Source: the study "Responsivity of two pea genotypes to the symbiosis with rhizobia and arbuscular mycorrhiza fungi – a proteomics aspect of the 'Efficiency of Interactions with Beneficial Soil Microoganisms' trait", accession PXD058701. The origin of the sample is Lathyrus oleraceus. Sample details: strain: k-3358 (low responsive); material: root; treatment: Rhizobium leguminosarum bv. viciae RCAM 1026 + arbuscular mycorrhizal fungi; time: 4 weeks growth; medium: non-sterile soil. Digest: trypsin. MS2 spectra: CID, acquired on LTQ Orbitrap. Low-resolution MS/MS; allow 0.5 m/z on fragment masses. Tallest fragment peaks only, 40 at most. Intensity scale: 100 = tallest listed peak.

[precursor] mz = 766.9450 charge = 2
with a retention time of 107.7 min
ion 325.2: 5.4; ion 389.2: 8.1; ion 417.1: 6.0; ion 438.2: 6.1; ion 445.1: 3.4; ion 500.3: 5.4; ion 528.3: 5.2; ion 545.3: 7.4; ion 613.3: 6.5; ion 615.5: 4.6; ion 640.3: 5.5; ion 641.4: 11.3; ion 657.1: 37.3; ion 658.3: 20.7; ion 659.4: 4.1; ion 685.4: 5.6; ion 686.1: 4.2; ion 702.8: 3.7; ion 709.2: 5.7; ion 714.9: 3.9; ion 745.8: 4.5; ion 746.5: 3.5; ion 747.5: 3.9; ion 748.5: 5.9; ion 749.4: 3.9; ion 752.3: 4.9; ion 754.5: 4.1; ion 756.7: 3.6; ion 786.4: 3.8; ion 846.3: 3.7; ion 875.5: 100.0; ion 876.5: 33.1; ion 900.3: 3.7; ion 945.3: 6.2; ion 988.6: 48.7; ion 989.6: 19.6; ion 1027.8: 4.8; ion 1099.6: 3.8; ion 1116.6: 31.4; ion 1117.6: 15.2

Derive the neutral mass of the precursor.
Mass (neutral) 1531.875 Da, computed as (m/z − 1.00728) × 2.

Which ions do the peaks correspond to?
y5 615.5, y7 +PY 875.5, y7^2+ 438.2, y8 +L 988.6, y9 +Q 1116.6, y11^2+ +PV 657.1, y12^2+ +G 685.4, b4 417.1, b5 +Q 545.3, b6 +L 658.3, y9-NH3 1099.6, b5-NH3 528.3, b6-H2O 640.3, b6-NH3 641.4, a4 389.2, b6 M+1 659.4, y7 M+1 876.5, y8 M+1 989.6, y9 M+1 1117.6

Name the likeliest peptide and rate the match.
{"YGPVQLPYTLLLR": "99%"}